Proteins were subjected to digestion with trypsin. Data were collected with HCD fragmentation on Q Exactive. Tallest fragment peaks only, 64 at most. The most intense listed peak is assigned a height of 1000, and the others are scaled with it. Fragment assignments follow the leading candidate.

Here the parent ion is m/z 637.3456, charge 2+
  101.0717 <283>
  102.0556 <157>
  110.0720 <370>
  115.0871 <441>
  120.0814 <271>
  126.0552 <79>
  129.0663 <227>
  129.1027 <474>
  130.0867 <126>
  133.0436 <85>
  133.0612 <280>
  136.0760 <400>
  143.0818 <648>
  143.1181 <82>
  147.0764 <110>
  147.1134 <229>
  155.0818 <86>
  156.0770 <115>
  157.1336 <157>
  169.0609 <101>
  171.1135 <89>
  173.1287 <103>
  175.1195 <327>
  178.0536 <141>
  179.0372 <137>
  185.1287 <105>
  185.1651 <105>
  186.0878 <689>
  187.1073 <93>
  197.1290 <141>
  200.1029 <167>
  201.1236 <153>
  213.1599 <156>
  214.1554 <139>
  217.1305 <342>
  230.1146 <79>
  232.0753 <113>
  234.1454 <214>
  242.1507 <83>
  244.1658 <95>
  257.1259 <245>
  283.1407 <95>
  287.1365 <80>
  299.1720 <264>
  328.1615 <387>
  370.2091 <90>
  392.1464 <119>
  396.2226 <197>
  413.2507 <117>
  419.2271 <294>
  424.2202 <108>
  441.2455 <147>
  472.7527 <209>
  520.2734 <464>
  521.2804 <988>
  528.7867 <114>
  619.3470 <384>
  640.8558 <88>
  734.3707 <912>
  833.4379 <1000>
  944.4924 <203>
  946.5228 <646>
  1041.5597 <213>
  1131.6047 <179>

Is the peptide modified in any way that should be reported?
No, nothing to report.

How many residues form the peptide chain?
It contains 13 residues.

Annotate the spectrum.
147.11 = y1 +K, 234.15 = y2 +S, 419.23 = y4 +GQ, 520.27 = y5 +T, 619.35 = y6 +V, 734.37 = y7 +D, 833.44 = y8 +V, 946.52 = y9 +L, 1131.60 = y11 +GQ, 143.08 = b2 +AA, 200.10 = b3 +G, 328.16 = b4 +Q, 441.25 = b5 +L, 129.10 = y1-H2O, 130.09 = y1-NH3, 528.79 = y10-H2O++, 424.22 = b5-NH3, 115.09 = a2, 413.25 = a5, 129.07 = int AG, 173.13 = int VT-CO, 185.17 = int LV-CO, 186.09 = int GQ, 201.12 = int VT, 213.16 = int LV, 214.16 = int QL-CO, 242.15 = int QL, 257.13 = int AGQ, 287.14 = int TGQ, 299.17 = int GQL, 370.21 = int AGQL, 101.07 = imm(Q)

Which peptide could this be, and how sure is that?
1. AAGQLVDVTGQSK	99%

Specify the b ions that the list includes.
b2, b3, b4 and b5.

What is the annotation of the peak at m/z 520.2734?
mz=520.2734; ion=y5; description=the last 5 residues (TGQSK), charge 1+